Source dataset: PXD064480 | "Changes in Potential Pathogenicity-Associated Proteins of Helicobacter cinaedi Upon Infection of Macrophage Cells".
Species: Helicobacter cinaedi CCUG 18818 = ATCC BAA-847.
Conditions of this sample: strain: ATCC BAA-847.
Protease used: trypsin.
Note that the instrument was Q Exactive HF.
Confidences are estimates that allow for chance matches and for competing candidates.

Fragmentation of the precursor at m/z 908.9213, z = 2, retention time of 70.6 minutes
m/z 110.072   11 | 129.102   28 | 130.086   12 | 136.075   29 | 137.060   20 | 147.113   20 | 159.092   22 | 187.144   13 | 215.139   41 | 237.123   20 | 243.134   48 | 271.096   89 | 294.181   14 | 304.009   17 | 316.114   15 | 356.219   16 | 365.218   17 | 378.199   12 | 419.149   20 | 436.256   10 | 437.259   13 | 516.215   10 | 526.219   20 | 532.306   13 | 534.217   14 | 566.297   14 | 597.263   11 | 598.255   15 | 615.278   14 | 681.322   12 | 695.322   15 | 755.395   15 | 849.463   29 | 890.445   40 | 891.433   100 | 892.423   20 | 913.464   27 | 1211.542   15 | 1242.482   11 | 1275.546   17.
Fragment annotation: b2 (243.134); a2 (215.139); y8-CH4SO (849.463); y1-H2O (129.102); y8 (913.464); W immonium (159.092); y1 (147.113); y11 (1275.546); b3 (356.219); y11-CH4SO (1211.542); y5 (532.306); y1-NH3 (130.086); H immonium (110.072)
Proposed sequence: EILWSC[Carbamidomethyl]DPM[Oxidation]HGNTIK [high, 90%]
Mods: carbamidomethylation on C6 and oxidation on M9 | Elemental formula: C78H121N21O25S2 | Monoisotopic mass: 1815.8284 Da | Bonds covered: 6 of 14 | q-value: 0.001 | Observed mass: 1815.828 Da | Residues the ladder does not order: E1-I2, S5-D7, P8-H10, G11-I14